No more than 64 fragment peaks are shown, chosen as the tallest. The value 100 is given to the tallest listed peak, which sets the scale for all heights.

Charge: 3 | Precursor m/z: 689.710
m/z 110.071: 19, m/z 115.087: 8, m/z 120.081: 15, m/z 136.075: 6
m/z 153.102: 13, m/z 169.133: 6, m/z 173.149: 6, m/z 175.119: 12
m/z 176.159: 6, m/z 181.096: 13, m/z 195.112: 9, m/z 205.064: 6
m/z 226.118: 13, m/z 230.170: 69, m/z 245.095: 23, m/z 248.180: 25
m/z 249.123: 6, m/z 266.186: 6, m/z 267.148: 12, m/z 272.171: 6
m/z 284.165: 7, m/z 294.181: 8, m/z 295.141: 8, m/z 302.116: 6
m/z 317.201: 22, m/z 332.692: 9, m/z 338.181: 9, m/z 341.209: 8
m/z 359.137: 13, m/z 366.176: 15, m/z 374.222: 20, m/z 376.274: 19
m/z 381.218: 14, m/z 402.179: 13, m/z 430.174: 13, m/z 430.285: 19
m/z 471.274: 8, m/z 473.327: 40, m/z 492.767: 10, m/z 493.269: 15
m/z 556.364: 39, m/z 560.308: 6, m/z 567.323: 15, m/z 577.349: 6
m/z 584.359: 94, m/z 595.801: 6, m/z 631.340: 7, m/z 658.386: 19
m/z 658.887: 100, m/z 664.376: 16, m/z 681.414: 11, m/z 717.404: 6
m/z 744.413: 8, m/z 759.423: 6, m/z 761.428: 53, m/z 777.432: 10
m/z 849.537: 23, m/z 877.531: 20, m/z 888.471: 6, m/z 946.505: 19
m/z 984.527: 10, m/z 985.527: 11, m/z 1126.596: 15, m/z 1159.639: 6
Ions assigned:
mz,ion
584.359,b4
230.170,whole tag
761.428,y7
556.364,a4
849.537,a7
317.201,b1
374.222,b2
877.531,b7
946.505,y10
664.376,y6
567.323,y5
1126.596,y12-CH4SO
381.218,y7²⁺
430.174,int(PM(ox)GGA)
226.118,int(GAP)
359.137,int(PM(ox)GG)
175.119,y1
681.414,b5
332.692,y6²⁺
294.181,int(PPV)
471.274,b3
284.165,y5²⁺
272.171,y2
595.801,y12²⁺
302.116,int(PM(ox)G)
Leading candidate: (tmt)-SGPLPPVPM(ox)GGAPPPPTPR
Confidence in the match: 0.99
Alternatives: none found
Formula: C91[13C]4H152N23[15N]O25S
Theoretical neutral mass: 2066.1186 Da
Explained intensity: 50%
Source protein: Actin nucleation-promoting factor WAS (Was, P70315)
Location: 356-374
Protein's organism: Mus musculus
Neutral mass: 2066.108 Da

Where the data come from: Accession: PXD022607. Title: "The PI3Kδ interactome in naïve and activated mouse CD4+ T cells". Species sampled: Mus musculus. Sample conditions: material: CD4+ T cell blasts; extract: streptavidin affinity purification; mixed: p110δ-AviTag vs control pull-down, unstimulated vs TCR-stimulated. Digestion: trypsin. Acquired on Q Exactive Plus with HCD.